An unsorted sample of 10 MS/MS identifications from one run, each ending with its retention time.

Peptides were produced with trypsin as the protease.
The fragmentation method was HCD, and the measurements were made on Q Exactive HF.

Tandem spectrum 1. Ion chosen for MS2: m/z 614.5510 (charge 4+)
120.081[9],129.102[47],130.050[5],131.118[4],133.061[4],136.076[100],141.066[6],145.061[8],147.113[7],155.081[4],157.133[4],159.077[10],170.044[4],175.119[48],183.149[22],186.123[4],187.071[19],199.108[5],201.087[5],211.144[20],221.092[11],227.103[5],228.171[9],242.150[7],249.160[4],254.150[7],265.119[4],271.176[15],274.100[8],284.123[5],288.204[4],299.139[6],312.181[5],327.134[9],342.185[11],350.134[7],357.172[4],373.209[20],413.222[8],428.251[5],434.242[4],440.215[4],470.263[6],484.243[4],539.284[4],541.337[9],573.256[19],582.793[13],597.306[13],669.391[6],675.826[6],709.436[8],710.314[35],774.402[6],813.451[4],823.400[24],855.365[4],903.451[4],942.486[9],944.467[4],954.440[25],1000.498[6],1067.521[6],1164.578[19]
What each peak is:
175.119,y1 +R
312.181,y2 +H
413.222,y3 +T
573.256,y4 +C[Carbamidomethyl]
710.314,y5 +H
823.400,y6 +L
954.440,y7 +M
1067.521,y8 +L
1164.578,y9 +P
582.793,y9^2
675.826,y11^2 +GE
228.171,b2 +VK
428.251,b4 +EA
541.337,b5 +L
669.391,b6 +Q
813.451,b8 +SG
942.486,b9 +E
211.144,b2-NH3
145.061,internal SG
159.077,internal GE-CO
187.071,internal GE
199.108,internal EP-CO
201.087,internal EA
221.092,internal YG
227.103,internal EP
242.150,internal LQ
284.123,internal GEP
342.185,internal PLM
350.134,internal GEY
136.076,imm Y
Peptide call: VKEALQSGEYGEPLMLHC[Carbamidomethyl]THR (prob. 0.99)
Recorded at 23.4 min

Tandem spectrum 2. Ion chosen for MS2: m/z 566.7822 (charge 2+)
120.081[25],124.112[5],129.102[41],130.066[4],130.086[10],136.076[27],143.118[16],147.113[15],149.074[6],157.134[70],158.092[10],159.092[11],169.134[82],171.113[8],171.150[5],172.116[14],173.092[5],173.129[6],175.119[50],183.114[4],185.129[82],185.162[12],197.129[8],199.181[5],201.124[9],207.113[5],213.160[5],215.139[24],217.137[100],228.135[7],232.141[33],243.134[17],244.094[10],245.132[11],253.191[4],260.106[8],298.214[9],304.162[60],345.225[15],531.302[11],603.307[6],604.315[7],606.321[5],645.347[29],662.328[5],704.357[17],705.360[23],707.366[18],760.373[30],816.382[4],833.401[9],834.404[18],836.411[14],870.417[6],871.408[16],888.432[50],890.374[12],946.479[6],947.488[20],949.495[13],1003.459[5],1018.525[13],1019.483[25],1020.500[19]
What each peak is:
175.119,y1 +R
232.141,y2 +G
345.225,y3 +I
531.302,y4 +W
645.347,y5 +N
760.373,y6 +D
888.432,y7 +Q
245.132,b2 +IM
158.092,y1-NH3
870.417,y7-H2O
871.408,y7-NH3
217.137,a2
159.092,imm W
Peptide call: IMQDNWIGR (prob. 0.99)
Probable co-eluting peptide: IALETAIDER, 2+, precursor 565.81. Ions: b2 185.129, b3 298.214, y2 304.162, y5 603.307, y6 704.357, y7 833.401, y8 946.479
Recorded at 26.4 min

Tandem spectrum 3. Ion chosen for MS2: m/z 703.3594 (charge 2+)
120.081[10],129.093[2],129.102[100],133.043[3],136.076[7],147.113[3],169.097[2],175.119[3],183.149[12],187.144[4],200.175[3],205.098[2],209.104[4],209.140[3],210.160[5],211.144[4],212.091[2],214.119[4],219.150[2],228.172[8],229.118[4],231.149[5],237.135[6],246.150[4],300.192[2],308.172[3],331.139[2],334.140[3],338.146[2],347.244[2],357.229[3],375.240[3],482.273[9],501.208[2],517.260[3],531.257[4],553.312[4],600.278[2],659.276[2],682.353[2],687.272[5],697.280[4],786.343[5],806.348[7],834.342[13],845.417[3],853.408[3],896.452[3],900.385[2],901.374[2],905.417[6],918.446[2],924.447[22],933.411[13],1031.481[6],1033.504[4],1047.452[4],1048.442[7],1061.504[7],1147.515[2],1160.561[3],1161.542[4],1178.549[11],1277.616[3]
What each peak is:
482.273,y4
553.312,y5 +A
682.353,y6 +E
845.417,y7 +Y
1031.481,y9 +GE
1178.549,y10 +F
1277.616,y11 +V
228.172,b2 +KV
375.240,b3 +F
853.408,b7
924.447,b8 +A
1061.504,b9 +H
531.257,b9^2
229.118,y2-NH3
210.160,b2-H2O
211.144,b2-NH3
357.229,b3-H2O
200.175,a2
347.244,a3
896.452,a8
308.172,internal AHV
334.140,internal FGE
338.146,internal EAH
501.208,internal YEAH
120.081,imm F
136.076,imm Y
Peptide call: KVFGEYEAHVNL (prob. 0.99)
Recorded at 27.3 min

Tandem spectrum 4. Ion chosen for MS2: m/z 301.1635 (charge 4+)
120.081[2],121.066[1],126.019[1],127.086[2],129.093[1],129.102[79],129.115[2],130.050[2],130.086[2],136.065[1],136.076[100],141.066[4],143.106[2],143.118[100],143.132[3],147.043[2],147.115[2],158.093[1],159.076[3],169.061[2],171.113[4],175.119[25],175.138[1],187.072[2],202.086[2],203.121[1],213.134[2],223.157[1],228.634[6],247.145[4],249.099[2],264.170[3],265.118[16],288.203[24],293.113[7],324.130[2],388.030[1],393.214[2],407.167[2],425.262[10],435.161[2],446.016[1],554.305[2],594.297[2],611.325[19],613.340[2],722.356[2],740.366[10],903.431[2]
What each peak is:
175.119,y1 +R
288.203,y2 +I
425.262,y3 +H
213.134,y3^2
554.305,y4 +E
611.325,y5 +G
740.366,y6 +E
903.431,y7 +Y
171.113,b2 +GI
158.093,y1-NH3
594.297,y5-NH3
722.356,y6-H2O
143.118,a2
159.076,internal EG-CO
169.061,internal EG-H2O
187.072,internal EG
265.118,internal YE-CO
293.113,internal YE
324.130,internal GEH
129.115,imm R
136.076,imm Y
Peptide call: GIKYEGEHIR (prob. 0.99)
Recorded at 14.0 min

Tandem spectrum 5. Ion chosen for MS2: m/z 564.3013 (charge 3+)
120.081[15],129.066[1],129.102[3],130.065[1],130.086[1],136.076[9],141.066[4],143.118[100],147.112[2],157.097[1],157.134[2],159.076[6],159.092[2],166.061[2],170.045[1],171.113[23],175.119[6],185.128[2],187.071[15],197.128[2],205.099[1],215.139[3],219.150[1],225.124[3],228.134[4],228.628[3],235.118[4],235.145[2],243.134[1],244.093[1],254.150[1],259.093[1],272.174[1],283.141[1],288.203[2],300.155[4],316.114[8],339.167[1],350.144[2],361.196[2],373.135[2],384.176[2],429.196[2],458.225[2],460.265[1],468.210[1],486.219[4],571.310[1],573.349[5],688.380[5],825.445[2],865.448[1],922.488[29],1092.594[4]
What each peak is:
175.119,y1 +R
361.196,y2 +W
460.265,y3 +V
573.349,y4 +L
688.380,y5 +D
922.488,y7 +PH
1092.594,y9 +GI
171.113,b2 +AV
228.134,b3 +G
486.219,b5 +EE
339.167,b4-H2O
468.210,b5-H2O
143.118,a2
458.225,a5
129.102,internal VG-CO
157.097,internal VG
159.076,internal GE-CO
187.071,internal GE
215.139,internal EL-CO
225.124,internal EL-H2O
235.118,internal PH
243.134,internal EL
259.093,internal EE
300.155,internal ELG
316.114,internal GEE
350.144,internal PHD
429.196,internal GEEL
159.092,imm W
Peptide call: AVGEELGIPHDLVWR (prob. 0.99)
Recorded at 36.1 min

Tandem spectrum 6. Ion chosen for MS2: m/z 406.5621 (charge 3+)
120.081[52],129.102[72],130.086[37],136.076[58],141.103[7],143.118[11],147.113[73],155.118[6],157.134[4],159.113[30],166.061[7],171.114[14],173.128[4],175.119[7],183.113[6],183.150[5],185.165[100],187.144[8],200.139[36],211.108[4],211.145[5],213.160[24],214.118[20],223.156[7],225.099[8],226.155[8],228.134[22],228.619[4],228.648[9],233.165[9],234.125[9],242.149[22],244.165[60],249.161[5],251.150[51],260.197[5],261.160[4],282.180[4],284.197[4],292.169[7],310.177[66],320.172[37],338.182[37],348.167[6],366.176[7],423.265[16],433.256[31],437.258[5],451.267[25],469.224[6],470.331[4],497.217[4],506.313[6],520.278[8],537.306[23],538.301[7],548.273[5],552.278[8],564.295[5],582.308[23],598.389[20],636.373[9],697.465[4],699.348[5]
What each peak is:
147.113,y1 +K
310.177,y2 +Y
423.265,y3 +I
537.306,y4 +N
636.373,y5 +V
251.150,b2 +LH
338.182,b3 +S
451.267,b4 +I
582.308,b5 +M
129.102,y1-H2O
130.086,y1-NH3
292.169,y2-H2O
520.278,y4-NH3
320.172,b3-H2O
433.256,b4-H2O
564.295,b5-H2O
223.156,a2
200.139,internal NI-CO
214.118,internal VN
225.099,internal HS
228.134,internal NI
469.224,internal HSIM
136.076,imm Y
Peptide call: LHSIMVNIYK (prob. 0.99)
Recorded at 26.8 min

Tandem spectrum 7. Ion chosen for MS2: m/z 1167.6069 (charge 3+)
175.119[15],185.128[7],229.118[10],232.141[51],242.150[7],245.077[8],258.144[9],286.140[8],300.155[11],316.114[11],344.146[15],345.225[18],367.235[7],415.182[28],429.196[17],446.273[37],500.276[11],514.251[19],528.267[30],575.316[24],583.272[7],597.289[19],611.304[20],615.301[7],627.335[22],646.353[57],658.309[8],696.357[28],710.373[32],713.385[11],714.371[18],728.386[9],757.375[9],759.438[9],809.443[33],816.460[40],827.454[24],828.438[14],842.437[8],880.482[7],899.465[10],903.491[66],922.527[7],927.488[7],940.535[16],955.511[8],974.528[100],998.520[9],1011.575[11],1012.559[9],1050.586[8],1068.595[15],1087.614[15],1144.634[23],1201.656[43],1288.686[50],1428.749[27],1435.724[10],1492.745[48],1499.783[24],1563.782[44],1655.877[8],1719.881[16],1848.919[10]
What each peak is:
175.119,y1 +R
232.141,y2 +G
345.225,y3 +L
446.273,y4 +T
575.316,y5 +E
646.353,y6 +A
759.438,y7 +I
816.460,y8 +G
903.491,y9 +S
974.528,y10 +A
1087.614,y11 +I
1144.634,y12 +G
1201.656,y13 +G
1288.686,y14 +S
1435.724,y15 +M[Oxidation]
1492.745,y16 +G
1563.782,y17 +A
1719.881,y19 +GV
1848.919,y20 +E
185.128,b2 +IA
300.155,b3 +D
429.196,b4 +E
528.267,b5 +V
627.335,b6 +V
714.371,b7 +S
827.454,b8 +I
940.535,b9 +I
1011.575,b10 +A
1068.595,b11 +G
1499.783,y17-CH4SO
1655.877,y19-CH4SO
1428.749,y31-H2O^2
696.357,b7-H2O
809.443,b8-H2O
922.527,b9-H2O
1050.586,b11-H2O
500.276,a5
229.118,internal EV
242.150,internal IAG
245.077,internal DE
258.144,internal SGI
286.140,internal VEG
316.114,internal ADE
344.146,internal DEV
415.182,internal ADEV
Peptide call: IADEVVSIIAGLAATEVEGVAGM[Oxidation]SGGIASGIAETLGR (prob. 0.99)
Recorded at 53.3 min

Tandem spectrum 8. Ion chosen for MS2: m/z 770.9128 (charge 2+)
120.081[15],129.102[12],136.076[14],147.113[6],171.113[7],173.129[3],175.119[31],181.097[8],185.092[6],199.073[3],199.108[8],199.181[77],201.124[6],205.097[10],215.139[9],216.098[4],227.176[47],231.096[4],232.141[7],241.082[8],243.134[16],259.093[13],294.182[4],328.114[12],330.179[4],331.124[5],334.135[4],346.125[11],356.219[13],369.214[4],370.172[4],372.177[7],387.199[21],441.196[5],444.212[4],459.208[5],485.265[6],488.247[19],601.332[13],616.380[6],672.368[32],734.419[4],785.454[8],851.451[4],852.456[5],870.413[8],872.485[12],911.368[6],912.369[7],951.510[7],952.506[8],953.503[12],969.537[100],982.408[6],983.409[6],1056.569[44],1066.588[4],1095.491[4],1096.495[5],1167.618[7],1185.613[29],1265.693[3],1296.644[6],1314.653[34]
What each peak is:
175.119,y1 +R
387.199,y3 +PD
488.247,y4 +T
601.332,y5 +L
672.368,y6 +A
785.454,y7 +I
872.485,y8 +S
969.537,y9 +P
1056.569,y10 +S
1185.613,y11 +E
1314.653,y12 +E
227.176,b2 +LL
356.219,b3 +E
485.265,b4 +E
370.172,y3-NH3
952.506,y9-NH3
1296.644,y12-H2O
851.451,b8-H2O
199.181,a2
171.113,internal TP-CO
173.129,internal SI-CO
181.097,internal TP-H2O
185.092,internal SP
199.108,internal TP
201.124,internal SI
215.139,internal LT
231.096,internal EE-CO
241.082,internal EE-H2O
243.134,internal LE
259.093,internal EE
328.114,internal EES-H2O
346.125,internal EES
369.214,internal PSIA
372.177,internal LEE
459.208,internal LEES
Peptide call: LLEESPSIALTPDR (prob. 0.99)
Recorded at 30.1 min

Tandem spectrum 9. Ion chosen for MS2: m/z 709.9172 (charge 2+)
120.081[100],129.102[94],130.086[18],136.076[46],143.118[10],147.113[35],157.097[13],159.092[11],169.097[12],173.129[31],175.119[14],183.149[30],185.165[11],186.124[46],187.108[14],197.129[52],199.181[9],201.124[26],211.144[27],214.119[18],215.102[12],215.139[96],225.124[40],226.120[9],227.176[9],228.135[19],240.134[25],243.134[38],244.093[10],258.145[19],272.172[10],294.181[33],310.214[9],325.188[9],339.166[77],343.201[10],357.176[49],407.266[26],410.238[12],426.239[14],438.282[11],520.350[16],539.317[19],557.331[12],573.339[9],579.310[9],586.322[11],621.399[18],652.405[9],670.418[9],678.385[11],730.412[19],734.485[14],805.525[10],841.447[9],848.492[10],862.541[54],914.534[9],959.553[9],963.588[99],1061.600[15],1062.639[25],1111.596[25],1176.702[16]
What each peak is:
147.113,y1 +K
294.181,y2 +F
407.266,y3 +L
520.350,y4 +L
621.399,y5 +T
734.485,y6 +L
805.525,y7 +A
862.541,y8 +G
963.588,y9 +T
1176.702,y11 +NV
243.134,b2 +EL
357.176,b3 +N
129.102,y1-H2O
130.086,y1-NH3
225.124,b2-H2O
339.166,b3-H2O
215.139,a2
173.129,internal VT-CO
186.124,internal NV-CO
199.181,internal LL-CO
201.124,internal VT
214.119,internal NV
227.176,internal LL
228.135,internal LN
240.134,internal VTG-H2O
258.145,internal VTG
343.201,internal TGAL
120.081,imm F
Peptide call: ELNVTGALTLLFK (prob. 0.99)
Recorded at 48.7 min

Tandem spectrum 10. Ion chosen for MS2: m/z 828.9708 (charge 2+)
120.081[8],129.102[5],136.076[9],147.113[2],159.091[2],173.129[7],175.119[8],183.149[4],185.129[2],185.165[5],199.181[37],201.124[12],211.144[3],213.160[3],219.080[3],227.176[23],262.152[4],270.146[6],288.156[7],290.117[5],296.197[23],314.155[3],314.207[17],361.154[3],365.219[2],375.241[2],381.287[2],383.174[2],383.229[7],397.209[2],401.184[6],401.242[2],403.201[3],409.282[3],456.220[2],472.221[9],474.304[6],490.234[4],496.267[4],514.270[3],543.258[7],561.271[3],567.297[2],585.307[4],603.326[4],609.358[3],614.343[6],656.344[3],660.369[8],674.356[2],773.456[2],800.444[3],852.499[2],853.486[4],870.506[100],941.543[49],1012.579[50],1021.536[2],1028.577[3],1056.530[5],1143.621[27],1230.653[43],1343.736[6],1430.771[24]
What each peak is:
175.119,y1 +R
262.152,y2 +S
474.304,y4 +VI
660.369,y6 +GE
773.456,y7 +I
870.506,y8 +P
941.543,y9 +A
1012.579,y10 +A
1143.621,y11 +M
1230.653,y12 +S
1343.736,y13 +L
1430.771,y14 +S
227.176,b2 +II
314.207,b3 +S
852.499,y8-H2O
853.486,y8-NH3
296.197,b3-H2O
409.282,b4-H2O
199.181,a2
173.129,internal IS-CO
183.149,internal PI-CO
185.165,internal VI-CO
201.124,internal IS
211.144,internal PI
213.160,internal VI
219.080,internal SM
270.146,internal SLS-H2O
288.156,internal SLS
290.117,internal SMA
361.154,internal SMAA
397.209,internal PIGE
401.242,internal ISLS
403.201,internal LSMA
609.358,internal PIGEVI
Peptide call: IISLSMAAPIGEVISR (prob. 0.99)
Recorded at 41.9 min